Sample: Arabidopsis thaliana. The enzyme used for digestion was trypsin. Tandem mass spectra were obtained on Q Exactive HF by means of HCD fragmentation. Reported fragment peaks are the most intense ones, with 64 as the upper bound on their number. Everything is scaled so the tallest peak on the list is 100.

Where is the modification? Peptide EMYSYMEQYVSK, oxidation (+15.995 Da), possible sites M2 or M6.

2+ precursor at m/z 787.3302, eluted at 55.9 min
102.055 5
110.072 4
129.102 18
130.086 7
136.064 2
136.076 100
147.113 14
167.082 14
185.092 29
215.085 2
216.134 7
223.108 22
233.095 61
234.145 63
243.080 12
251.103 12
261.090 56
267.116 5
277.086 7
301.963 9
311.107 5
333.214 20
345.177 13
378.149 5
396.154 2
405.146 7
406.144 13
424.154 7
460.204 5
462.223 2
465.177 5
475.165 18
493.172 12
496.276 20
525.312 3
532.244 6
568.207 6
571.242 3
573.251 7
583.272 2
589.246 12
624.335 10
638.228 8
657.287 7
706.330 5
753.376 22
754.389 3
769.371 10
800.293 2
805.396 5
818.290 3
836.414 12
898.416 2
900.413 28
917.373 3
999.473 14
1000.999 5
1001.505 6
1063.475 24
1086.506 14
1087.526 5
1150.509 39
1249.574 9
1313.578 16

M6 is the site: EMYSYM[+15.9949]EQYVSK. On the basis of b2 at 261.090, y7 at 900.413 and y9 at 1150.509, the site that fits is M6, not M2.

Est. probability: 0.99
Identified fragments: y1 (147.113); y2 (234.145); y3 (333.214); y4 (496.276); y5 (624.335); y6 (753.376); y7 (900.413); y8 (1063.475); y8^2+ (532.244); y9 (1150.509); y10 (1313.578); y10^2+ (657.287); b2 (261.090); b3 (424.154); y1-18 (129.102); y1-17 (130.086); y2-18 (216.134); y7-64 (836.414); y8-64 (999.473); y9-64 (1086.506); y10-64 (1249.574); b2-18 (243.080); b3-18 (406.144); b4-18 (493.172); a1 (102.055); a2 (233.095); internal-YS-28 (223.108); internal-YS (251.103); internal-M[+15.9949]E (277.086); internal-YM[+15.9949] (311.107); internal-M[+15.9949]EQ (405.146); internal-YM[+15.9949]EQ (568.207); immonium Y (136.076)